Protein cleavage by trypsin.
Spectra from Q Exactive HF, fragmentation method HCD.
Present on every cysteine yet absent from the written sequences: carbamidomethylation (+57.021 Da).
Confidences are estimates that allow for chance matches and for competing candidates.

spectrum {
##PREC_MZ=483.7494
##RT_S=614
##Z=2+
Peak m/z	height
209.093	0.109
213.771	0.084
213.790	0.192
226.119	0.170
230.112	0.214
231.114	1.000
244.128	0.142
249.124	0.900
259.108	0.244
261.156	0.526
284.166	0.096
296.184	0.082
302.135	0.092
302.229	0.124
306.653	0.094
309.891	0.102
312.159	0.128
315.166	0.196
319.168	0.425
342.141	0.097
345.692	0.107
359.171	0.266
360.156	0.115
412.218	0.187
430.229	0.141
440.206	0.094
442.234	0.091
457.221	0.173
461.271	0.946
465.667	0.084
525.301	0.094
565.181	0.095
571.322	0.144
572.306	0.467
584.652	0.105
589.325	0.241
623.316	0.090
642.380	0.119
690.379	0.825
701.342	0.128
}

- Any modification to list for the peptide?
  Yep: lactylation on K5.

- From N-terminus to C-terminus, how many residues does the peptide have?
  It contains 7 residues.

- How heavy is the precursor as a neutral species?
  965.484 Da; that is (m/z − 1.00728) times 2.

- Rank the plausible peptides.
  EFTQK(+72.02)NK (prob. 0.90)

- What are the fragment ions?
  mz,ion
261.16,y2 +NK
461.27,y3 +K(+72.02)
589.33,y4 +Q
690.38,y5 +T
345.69,y5++
244.13,y2-NH3
571.32,y4-H2O
572.31,y4-NH3
259.11,b2-H2O
360.16,b3-H2O
249.12,a2
230.11,internal TQ
315.17,internal K(+72.02)N
412.22,internal TQK(+72.02)-H2O
430.23,internal TQK(+72.02)